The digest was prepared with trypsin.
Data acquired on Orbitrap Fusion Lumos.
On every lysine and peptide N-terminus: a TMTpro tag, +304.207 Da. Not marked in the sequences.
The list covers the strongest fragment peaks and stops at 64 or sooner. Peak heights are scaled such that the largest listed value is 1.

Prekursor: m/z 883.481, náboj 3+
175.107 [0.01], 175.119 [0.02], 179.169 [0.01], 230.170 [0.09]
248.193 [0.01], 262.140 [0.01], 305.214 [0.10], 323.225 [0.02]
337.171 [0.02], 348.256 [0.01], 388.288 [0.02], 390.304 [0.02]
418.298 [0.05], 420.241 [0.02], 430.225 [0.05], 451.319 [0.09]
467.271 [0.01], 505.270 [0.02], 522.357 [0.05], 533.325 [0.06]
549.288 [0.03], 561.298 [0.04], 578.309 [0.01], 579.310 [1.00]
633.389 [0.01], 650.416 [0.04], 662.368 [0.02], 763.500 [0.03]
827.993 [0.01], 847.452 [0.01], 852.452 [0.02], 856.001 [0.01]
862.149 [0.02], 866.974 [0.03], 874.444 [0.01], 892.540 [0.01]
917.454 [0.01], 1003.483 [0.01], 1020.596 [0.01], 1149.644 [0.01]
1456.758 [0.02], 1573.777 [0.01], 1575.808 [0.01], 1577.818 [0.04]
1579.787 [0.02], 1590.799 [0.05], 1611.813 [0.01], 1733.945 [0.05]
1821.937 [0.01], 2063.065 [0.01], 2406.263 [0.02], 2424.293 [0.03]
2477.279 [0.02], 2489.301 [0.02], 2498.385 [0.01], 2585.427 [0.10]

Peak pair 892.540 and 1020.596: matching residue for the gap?
The gap equals 128.056 and corresponds to glutamine (Q), which has a residue mass of 128.059.

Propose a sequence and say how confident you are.
IDEM[Oxidation]EEKEQELQAK
Probability: 0.99

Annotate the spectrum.
451.319: y1; 522.357: y2; 650.416: y3; 763.500: y4; 892.540: y5; 1020.596: y6; 1149.644: y7; 856.001: y9^2+; 418.298: b1; 533.325: b2; 662.368: b3; 633.389: y3-NH3; 874.444: b5-CH4SO; 1003.483: b6-CH4SO; 1611.813: b8-NH3; 1821.937: b10-CH4SO; 2063.065: b12-CH4SO; 390.304: a1; 862.149: parent-CH4SO^3+; 305.214: tag ion

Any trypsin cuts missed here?
Number missed: 1, directly after K7.